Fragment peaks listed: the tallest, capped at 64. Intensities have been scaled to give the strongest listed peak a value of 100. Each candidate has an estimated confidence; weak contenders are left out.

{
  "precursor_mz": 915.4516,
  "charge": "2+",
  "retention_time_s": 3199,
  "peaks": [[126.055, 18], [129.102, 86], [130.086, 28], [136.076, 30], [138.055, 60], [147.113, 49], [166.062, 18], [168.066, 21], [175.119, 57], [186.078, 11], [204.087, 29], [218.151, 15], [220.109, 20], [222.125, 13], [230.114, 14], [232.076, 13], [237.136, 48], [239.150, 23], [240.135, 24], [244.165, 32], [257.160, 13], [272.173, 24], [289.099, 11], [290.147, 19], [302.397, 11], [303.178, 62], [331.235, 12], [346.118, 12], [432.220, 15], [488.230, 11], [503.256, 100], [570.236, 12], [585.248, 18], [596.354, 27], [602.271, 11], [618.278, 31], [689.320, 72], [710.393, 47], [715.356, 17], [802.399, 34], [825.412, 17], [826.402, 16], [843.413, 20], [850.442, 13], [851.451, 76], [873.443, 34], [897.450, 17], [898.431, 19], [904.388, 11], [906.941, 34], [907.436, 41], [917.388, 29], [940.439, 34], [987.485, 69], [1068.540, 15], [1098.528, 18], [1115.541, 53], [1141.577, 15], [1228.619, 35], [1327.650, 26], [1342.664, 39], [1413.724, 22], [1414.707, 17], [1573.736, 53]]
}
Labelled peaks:
175.119 y1
303.178 y2
432.220 y3
503.256 y4
618.278 y5
689.320 y6
802.399 y7
873.443 y8
987.485 y9
1115.541 y10
1228.619 y11
1342.664 y12
1573.736 y14
257.160 b2
488.230 b4
602.271 b5
715.356 b6
843.413 b7
1141.577 b10
1327.650 b12
1098.528 y10-NH3
239.150 b2-H2O
240.135 b2-NH3
585.248 b5-NH3
825.412 b7-H2O
940.439 b8-NH3
906.941 p-NH3 2+
232.076 int C(+57.02)A
346.118 int C(+57.02)AN
907.436 p-NH3 2+ M+1
Match: KQC(+57.02)ANLQNAIADAEQR [0.99]
Monoisotopic mass: 1828.8850 Da
Precursor mass error: +2.0 ppm
Intensity explained: 53%
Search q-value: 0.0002
Neutral mass: 1828.889 Da

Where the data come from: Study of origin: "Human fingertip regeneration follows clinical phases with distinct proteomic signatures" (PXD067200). Organism: Homo sapiens. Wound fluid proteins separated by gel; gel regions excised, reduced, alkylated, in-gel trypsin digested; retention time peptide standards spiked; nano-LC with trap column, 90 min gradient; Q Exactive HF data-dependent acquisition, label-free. Sample details: material: wound fluid; clinical group: fingertip amputation wound; treatment: silicone finger cap. The protease used was trypsin. Instrument used: Q Exactive HF.